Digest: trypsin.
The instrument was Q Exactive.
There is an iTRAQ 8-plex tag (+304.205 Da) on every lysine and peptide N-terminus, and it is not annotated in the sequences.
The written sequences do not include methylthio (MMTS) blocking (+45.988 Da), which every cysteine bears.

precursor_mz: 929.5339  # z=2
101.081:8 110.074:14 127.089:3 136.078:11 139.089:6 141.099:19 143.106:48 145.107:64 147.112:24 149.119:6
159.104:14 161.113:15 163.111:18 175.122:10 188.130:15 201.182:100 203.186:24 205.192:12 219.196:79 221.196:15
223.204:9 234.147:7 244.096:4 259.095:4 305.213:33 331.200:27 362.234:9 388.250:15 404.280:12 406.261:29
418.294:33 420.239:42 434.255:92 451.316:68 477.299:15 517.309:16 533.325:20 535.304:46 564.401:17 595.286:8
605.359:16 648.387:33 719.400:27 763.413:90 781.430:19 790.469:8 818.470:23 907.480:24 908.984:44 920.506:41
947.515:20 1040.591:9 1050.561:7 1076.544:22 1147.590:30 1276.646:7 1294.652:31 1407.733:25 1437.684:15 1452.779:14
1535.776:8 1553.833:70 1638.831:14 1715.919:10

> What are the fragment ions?
* 451.316 = y1
* 564.401 = y2
* 1040.591 = y6
* 1452.779 = y10
* 406.261 = b1
* 477.299 = b2
* 605.359 = b3
* 719.400 = b4
* 818.470 = b5
* 947.515 = b6
* 1076.544 = b7
* 1147.590 = b8
* 1294.652 = b9
* 1407.733 = b10
* 1276.646 = b9-18
* 790.469 = a5
* 305.213 = tag ion

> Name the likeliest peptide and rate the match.
1) TAQNVEEAFIK [0.99]

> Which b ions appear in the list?
b1, b2, b3, b4, b5, b6, b7, b8, b9 and b10.

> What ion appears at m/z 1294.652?
m/z 1294.652 is assigned as b9, that is, the first 9 residues (TAQNVEEAF), charge 1+.

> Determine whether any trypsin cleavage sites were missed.
Missed sites: 0.

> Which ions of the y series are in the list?
y1, y2, y6 and y10.